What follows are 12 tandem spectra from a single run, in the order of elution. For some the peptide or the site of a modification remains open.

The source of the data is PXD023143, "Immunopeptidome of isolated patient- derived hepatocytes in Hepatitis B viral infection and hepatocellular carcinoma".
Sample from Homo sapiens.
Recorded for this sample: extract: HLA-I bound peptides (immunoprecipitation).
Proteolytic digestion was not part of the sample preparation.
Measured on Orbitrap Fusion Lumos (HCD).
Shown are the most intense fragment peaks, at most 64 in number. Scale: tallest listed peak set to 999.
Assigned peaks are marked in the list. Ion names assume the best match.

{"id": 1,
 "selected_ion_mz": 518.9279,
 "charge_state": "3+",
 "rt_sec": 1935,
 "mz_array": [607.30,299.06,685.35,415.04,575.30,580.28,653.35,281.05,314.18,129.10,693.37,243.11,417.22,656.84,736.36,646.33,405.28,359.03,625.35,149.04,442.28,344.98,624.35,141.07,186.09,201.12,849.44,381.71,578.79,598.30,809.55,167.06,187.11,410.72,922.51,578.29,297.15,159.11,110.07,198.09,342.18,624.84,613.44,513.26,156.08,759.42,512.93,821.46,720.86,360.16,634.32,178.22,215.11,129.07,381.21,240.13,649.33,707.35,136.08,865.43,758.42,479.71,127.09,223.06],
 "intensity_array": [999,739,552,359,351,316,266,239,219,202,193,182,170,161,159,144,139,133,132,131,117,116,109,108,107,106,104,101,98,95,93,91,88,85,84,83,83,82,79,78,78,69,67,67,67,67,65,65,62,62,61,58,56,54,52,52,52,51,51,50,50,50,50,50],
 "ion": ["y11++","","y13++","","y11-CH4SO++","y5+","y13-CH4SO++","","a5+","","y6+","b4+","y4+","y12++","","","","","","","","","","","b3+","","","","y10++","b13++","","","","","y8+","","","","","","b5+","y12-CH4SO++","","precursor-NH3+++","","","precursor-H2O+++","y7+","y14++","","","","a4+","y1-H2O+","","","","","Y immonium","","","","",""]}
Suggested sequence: GGAGVGSM[Oxidation]TKIYGGRQ
Match confidence: 0.99
Order not fixed by the main ion series: S7-M8, G14-Q16

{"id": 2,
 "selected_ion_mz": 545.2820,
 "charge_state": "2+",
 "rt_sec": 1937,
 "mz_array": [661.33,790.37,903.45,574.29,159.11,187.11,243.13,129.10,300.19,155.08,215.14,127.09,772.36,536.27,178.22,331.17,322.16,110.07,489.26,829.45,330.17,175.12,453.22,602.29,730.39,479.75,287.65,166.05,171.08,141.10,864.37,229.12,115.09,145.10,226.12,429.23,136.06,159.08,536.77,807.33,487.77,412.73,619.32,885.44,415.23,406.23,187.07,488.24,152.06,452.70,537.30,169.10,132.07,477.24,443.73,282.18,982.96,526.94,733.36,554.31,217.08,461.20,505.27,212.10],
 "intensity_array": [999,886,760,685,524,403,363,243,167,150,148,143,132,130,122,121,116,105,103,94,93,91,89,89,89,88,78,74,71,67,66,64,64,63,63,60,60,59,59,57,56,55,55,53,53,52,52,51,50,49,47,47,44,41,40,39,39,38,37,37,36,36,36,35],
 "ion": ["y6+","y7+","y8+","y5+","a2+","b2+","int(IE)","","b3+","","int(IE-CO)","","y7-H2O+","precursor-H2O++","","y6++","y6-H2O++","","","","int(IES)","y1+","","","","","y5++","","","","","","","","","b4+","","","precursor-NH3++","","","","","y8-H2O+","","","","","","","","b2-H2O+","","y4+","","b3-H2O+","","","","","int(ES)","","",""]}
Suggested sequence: SVIESPSTNR
Match confidence: 0.95
Order not fixed by the main ion series: S1-V2, S7-N9

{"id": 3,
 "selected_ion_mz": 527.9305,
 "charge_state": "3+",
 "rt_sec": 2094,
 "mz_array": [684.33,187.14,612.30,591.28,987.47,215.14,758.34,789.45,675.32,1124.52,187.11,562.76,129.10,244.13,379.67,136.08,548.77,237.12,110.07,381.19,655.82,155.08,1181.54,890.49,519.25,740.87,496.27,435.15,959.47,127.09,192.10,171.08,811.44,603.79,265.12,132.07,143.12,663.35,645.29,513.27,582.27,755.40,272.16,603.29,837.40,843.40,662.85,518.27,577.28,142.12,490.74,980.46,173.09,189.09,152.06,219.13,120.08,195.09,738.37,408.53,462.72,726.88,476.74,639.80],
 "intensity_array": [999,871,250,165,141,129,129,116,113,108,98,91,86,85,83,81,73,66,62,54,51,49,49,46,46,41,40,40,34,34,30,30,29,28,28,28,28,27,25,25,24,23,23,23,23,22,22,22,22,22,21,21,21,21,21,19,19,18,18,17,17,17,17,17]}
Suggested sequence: unassigned

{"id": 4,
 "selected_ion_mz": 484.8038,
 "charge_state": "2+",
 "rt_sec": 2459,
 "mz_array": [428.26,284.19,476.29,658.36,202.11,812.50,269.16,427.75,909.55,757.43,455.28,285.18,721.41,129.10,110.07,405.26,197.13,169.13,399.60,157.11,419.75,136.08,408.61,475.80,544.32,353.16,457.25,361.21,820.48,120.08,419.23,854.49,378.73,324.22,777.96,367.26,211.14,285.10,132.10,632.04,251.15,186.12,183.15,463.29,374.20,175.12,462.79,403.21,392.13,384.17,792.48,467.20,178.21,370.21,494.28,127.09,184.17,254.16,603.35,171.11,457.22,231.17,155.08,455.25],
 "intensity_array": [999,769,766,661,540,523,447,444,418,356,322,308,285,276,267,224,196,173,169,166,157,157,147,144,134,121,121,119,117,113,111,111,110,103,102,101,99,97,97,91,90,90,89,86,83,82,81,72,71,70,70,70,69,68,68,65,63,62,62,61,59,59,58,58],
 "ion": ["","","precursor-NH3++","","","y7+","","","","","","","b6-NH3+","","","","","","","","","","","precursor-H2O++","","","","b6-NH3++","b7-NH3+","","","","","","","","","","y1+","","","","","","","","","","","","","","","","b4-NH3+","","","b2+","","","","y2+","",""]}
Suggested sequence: RPTRLNVI
Match confidence: 0.80

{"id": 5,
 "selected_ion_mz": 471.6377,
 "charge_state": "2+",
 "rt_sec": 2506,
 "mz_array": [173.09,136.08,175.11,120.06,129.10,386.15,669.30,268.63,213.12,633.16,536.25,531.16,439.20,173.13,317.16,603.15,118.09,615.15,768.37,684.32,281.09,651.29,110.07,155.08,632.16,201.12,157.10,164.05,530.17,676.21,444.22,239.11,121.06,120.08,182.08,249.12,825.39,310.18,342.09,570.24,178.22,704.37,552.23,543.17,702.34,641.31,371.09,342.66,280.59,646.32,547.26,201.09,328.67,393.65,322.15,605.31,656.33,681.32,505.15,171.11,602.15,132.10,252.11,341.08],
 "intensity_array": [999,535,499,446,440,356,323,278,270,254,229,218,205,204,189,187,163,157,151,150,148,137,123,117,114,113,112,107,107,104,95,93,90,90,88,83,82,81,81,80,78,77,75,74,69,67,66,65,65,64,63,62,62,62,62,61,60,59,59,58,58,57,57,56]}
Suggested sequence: no peptide assigned

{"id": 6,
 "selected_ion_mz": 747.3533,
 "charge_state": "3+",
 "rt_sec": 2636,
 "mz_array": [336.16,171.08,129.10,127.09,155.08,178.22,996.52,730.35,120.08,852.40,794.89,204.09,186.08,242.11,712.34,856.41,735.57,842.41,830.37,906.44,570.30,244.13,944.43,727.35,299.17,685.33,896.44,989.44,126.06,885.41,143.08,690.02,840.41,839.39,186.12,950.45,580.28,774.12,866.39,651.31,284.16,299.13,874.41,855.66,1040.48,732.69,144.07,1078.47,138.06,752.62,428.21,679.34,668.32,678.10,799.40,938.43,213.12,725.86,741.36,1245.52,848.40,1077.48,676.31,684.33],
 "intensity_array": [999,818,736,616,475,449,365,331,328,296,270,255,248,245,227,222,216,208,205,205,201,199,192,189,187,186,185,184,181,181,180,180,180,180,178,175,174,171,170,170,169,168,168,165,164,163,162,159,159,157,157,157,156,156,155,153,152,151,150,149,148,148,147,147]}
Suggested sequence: not identified

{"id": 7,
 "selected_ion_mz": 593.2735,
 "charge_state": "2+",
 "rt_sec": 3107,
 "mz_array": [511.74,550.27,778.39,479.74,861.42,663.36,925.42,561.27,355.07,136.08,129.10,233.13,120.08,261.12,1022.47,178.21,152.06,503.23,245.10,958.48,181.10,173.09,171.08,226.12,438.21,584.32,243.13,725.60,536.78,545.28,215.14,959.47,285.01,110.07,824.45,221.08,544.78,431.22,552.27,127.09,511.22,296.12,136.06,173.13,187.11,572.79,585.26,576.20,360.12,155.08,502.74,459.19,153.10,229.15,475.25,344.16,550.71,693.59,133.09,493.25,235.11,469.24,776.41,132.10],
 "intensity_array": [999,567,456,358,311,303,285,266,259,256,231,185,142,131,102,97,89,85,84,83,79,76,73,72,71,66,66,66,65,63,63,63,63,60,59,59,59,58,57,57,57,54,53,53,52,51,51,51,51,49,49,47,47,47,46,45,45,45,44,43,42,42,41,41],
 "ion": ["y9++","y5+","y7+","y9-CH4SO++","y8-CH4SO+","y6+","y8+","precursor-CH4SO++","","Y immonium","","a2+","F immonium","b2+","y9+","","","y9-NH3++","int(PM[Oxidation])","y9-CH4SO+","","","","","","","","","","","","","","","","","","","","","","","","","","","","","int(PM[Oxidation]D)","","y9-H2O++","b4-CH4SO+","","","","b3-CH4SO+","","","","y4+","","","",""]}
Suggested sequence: YPM[Oxidation]DLGGRNF
Match confidence: 0.98
Order not fixed by the main ion series: G7-F10

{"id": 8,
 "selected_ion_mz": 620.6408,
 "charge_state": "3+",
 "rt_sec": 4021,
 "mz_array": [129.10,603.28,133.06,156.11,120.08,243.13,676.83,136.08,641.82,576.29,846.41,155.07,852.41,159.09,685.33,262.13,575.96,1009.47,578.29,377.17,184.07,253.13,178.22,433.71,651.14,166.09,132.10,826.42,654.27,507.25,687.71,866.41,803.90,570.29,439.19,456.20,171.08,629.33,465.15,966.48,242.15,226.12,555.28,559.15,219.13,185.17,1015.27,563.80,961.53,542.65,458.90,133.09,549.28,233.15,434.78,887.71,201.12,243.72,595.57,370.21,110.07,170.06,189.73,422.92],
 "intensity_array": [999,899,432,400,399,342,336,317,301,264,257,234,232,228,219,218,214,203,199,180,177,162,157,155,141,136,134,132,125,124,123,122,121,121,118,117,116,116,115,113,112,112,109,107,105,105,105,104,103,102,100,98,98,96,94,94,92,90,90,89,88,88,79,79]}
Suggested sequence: no reliable match

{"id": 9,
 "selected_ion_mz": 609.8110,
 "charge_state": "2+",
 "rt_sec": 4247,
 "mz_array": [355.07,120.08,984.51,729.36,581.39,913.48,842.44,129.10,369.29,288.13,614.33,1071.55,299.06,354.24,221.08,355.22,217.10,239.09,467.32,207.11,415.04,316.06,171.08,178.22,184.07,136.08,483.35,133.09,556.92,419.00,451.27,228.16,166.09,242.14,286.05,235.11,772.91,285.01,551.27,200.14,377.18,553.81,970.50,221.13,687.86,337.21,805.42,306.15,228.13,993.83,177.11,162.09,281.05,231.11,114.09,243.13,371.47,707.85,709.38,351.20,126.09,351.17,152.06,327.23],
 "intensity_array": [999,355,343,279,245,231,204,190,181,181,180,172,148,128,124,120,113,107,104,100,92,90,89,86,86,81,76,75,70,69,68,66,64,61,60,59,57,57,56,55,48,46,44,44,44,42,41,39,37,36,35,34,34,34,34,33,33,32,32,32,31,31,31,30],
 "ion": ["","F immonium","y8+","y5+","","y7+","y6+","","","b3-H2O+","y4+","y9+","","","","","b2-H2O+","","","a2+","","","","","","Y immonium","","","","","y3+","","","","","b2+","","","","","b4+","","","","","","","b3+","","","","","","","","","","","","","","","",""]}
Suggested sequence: FSAAIDYYLR
Match confidence: 0.99
Order not fixed by the main ion series: Y8-R10

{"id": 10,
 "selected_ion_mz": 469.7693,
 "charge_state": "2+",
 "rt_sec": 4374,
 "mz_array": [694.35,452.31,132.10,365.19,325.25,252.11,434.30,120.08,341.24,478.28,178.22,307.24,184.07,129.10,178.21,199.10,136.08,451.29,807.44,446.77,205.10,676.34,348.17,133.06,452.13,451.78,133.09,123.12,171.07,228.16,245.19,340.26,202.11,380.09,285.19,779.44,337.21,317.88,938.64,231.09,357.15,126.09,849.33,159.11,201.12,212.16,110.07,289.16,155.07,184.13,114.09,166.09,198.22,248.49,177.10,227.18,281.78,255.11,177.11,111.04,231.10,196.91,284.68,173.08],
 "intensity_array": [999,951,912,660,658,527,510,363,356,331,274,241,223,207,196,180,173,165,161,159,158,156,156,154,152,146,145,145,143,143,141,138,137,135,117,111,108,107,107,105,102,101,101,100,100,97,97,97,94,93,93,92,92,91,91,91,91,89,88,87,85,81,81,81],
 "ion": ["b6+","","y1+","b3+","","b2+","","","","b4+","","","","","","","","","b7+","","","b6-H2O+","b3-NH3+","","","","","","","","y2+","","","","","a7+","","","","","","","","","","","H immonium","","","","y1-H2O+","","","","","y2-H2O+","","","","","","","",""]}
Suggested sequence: NHLLTDIL
Match confidence: 0.85
Order not fixed by the main ion series: N1-H2, T5-D6

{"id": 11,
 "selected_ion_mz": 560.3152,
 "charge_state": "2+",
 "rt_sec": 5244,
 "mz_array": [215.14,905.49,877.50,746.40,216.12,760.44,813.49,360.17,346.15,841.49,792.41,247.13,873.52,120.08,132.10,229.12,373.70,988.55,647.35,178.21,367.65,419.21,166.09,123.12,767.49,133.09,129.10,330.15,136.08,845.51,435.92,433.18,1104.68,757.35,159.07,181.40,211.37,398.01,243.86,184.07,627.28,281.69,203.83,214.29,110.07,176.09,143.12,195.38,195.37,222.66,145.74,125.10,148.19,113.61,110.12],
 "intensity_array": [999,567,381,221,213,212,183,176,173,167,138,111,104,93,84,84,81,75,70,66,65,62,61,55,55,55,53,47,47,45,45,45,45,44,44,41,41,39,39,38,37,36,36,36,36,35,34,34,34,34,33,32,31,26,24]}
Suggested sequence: no reliable match

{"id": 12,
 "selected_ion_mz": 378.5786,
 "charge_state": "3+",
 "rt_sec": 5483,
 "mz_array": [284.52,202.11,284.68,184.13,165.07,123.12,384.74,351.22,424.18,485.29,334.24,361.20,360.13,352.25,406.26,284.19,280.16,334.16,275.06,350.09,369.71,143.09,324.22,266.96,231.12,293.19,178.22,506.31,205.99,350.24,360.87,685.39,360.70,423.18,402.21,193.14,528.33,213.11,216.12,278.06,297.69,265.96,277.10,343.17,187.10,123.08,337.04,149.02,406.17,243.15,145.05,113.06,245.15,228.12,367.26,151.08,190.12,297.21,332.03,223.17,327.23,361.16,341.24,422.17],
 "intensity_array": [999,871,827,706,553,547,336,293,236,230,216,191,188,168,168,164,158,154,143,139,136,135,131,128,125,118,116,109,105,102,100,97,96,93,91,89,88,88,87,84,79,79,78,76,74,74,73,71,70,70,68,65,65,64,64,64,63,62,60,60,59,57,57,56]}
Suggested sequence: no confident match